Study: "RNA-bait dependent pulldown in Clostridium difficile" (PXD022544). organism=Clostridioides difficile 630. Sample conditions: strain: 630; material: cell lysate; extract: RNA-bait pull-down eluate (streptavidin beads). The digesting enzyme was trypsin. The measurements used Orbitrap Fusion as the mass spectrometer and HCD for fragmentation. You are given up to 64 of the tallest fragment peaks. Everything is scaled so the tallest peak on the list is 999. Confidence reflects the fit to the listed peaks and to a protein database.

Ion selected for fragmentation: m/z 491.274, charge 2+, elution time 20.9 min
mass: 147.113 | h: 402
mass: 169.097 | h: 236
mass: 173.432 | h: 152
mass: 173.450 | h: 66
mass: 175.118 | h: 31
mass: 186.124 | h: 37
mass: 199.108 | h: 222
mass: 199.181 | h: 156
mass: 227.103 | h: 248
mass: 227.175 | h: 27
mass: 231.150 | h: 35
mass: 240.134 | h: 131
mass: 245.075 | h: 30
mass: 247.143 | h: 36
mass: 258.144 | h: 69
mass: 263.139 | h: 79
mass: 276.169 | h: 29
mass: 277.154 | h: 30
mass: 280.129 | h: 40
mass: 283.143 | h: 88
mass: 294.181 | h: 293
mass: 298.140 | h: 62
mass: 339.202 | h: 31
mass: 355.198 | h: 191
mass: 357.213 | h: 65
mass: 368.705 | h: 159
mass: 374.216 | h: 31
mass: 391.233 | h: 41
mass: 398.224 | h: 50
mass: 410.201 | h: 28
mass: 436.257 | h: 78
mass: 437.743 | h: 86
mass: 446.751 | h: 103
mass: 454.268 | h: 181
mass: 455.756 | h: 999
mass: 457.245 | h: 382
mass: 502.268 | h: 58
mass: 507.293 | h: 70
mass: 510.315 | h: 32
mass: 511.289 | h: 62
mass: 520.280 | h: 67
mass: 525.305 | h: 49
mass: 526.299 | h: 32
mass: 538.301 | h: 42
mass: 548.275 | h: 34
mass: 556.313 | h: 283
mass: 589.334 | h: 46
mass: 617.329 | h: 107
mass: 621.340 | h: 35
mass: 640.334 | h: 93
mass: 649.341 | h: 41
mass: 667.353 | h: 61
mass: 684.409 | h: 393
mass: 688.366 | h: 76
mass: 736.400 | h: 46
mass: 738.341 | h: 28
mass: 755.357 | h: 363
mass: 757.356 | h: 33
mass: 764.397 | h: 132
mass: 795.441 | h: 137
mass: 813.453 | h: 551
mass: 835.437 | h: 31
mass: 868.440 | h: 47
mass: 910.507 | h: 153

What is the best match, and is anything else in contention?
APEKVYFK, 99%

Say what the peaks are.
y1 147.11; b2 169.10; int PE-CO 199.11; int PE 227.10; int EK-H2O 240.13; int EK 258.14; int VY 263.14; y2-H2O 276.17; y2-NH3 277.15; b3-H2O 280.13; y2 294.18; b3 298.14; int EKV-H2O 339.20; int PEK 355.20; int EKV 357.21; int KVY 391.23; y6-H2O++ 398.22; y7-H2O++ 446.75; int PEKV 454.27; y7++ 455.76; y3 457.25; b5-H2O 507.29; int EKVY 520.28; b5 525.31; y4-H2O 538.30; y4 556.31; int PEKVY 617.33; y5 684.41; b6 688.37; int PEKVYF 764.40; y6-H2O 795.44; y6 813.45; b7 835.44; y7 910.51